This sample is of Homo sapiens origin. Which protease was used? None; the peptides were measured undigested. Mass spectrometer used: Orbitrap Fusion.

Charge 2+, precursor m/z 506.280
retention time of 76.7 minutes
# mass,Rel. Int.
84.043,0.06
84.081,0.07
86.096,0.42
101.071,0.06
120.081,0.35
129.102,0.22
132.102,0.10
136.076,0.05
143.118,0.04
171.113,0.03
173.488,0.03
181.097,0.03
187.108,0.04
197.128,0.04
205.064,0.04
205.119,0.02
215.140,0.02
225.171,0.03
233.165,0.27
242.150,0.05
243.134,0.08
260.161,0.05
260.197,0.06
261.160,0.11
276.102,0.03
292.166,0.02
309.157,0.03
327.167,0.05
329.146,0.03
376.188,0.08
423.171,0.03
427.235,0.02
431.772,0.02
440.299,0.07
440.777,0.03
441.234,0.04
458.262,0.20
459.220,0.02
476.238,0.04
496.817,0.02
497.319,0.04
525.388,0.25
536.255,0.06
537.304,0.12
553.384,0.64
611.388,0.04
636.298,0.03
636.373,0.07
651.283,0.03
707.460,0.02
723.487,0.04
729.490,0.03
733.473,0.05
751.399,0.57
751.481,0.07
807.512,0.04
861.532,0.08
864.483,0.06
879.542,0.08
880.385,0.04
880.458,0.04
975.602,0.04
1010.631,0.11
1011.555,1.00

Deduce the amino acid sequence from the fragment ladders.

The precursor m/z of 506.280 at charge 2+ translates to a neutral mass of 1010.545 Da.

The y-ion series, read from the C-terminus, with a start of 19.018 (water plus a proton):
y1 132.102: +113.084 = L/I
y2 260.197: +128.095 = K
y 537.304: +277.107 = tentatively N + Y, order unknown
y 636.373: +99.069 = V
y 751.399: +115.026 = D
y 864.483: +113.084 = L/I
From the final y ion to the full peptide (MH+): 147.07 = F

b series from the N-terminal end, starting value H+ (1.007):
b2 261.160: +260.153 = tentatively F + L/I, order unknown
b3 376.188: +115.028 = D
b 880.458: +504.270 = an unassigned stretch
Remainder from the last b ion to MH+ minus water: 113.08 = L/I

So far the sequence reads FLDV{277.107}KL, with masses in place of the unread parts. I and L are not distinguished.

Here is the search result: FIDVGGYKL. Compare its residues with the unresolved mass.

GGY accounts for the 277.107 gap (calc. 277.106).
Peptide mass: 1010.544 Da (calculated).

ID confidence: 0.99
Identified fragments:
- imm. K-NH3, 84.081
- imm. L/I, 86.096
- imm. F, 120.081
- y_1, 132.102
- imm. Y, 136.076
- a_2, 233.165
- y_2, 260.197
- b_2, 261.160
- internal DVGG, 329.146
- b_3, 376.188
- y_5, 537.304
- y_6, 636.373
- y_7, 751.399
- y_8, 864.483
- b_8, 880.458
- p, 1011.555